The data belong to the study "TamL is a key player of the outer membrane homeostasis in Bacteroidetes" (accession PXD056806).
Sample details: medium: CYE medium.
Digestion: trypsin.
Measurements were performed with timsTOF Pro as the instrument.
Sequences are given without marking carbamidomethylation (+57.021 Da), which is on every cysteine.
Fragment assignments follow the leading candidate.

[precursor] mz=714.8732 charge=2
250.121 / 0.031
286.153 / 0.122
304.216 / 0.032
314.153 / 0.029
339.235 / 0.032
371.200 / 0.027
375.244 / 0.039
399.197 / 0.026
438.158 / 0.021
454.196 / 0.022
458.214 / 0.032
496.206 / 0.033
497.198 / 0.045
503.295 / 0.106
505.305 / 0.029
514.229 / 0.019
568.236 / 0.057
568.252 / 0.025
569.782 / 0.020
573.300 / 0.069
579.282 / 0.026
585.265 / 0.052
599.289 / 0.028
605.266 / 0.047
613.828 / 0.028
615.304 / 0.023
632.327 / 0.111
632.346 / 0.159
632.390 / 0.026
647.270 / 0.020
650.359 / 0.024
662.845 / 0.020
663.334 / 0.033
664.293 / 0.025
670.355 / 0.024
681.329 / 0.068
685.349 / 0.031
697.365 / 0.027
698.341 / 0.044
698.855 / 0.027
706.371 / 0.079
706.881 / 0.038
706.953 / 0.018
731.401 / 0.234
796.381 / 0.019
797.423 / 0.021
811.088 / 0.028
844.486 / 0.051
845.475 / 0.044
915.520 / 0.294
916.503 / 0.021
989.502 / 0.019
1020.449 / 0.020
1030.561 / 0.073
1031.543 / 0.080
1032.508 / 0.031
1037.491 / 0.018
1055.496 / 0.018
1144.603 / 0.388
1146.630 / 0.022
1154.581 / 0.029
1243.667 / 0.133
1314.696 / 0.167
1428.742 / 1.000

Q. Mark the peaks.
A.
y4	503.295
y5 +E	632.327
y6 +V	731.401
y7 +L	844.486
y8 +A	915.520
y9 +D	1030.561
y10 +N	1144.603
y11 +V	1243.667
y12 +A	1314.696
b4	399.197
b5 +D	514.229
b6 +A	585.265
b7 +L	698.341
b8 +V	797.423
b10 +EE	1055.496
y5-NH3	615.304
y11-NH3 2+	613.828
b5-H2O	496.206
b5-NH3	497.198
b6-NH3	568.236
b7-NH3	681.329
b10-H2O	1037.491
a4	371.200
p-NH3 2+	706.371
p	1428.742

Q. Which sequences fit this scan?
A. NAVNDALVEEAKR
Conf.: 0.99

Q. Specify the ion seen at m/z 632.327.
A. m/z 632.327 corresponds to y5, i.e. the last 5 residues (EEAKR), charge 1+.

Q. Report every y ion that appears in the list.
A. y4, y5, y6, y7, y8, y9, y10, y11 and y12.

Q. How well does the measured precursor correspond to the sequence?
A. Compared with the calculated m/z (714.8757), the error amounts to -3.5 ppm.

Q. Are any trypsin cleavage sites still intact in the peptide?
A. missed=1; after K12.